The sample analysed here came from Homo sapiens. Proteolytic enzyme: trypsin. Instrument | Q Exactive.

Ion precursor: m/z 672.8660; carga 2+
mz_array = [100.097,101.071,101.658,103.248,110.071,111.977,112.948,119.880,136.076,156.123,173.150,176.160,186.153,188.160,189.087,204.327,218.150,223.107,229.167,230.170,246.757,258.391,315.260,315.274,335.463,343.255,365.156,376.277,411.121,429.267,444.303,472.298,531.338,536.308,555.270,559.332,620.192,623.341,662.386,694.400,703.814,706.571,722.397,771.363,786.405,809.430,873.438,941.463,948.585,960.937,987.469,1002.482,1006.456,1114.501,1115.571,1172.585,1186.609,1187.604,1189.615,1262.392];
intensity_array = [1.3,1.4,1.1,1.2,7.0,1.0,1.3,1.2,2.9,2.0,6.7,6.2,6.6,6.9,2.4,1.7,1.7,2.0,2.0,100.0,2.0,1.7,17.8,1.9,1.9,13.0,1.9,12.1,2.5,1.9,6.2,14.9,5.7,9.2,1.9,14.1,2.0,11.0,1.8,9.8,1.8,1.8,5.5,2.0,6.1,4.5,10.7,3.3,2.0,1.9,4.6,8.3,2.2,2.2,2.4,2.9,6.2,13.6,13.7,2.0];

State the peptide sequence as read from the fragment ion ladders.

For the precursor at m/z 672.8660 in charge state 2+, the neutral mass is 1343.717 Da.

y ions, from the C-terminus, starting at water plus a proton (19.018):
y1 376.277: +357.259 = K(+229.16)
y2 536.308: +160.031 = C(+57.02)
y3 623.341: +87.033 = S
y4 786.405: +163.064 = Y
y5 873.438: +87.033 = S
y6 1002.482: +129.044 = E
Step from the last y ion to MH+: 342.24 = L/I with the terminal +229.16

b-ion series, N-terminus onward, starting at 1.007 (a proton):
b1 343.255: +342.248 = L/I with the terminal +229.16
b2 472.298: +129.043 = E
b3 559.332: +87.034 = S
b4 722.397: +163.065 = Y
b5 809.430: +87.033 = S
(MH+ - H2O) less the final b ion: 517.28 = tentatively C(+57.02) + K(+229.16), order unknown

The matching peptide is [TMT6plex]-IESYSC[Carbamidomethyl]K[TMT6plex]; 1343.716 Da is its calculated mass. Telling L from I takes more than these masses.

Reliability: secure, 99%
Interpreted peaks: 136.076 (Imm-Y) | 230.170 (intact tag) | 315.260 (a1) | 343.255 (b1) | 376.277 (y1) | 444.303 (a2) | 472.298 (b2) | 531.338 (a3) | 536.308 (y2) | 559.332 (b3) | 623.341 (y3) | 694.400 (a4) | 722.397 (b4) | 786.405 (y4) | 809.430 (b5) | 873.438 (y5) | 1002.482 (y6)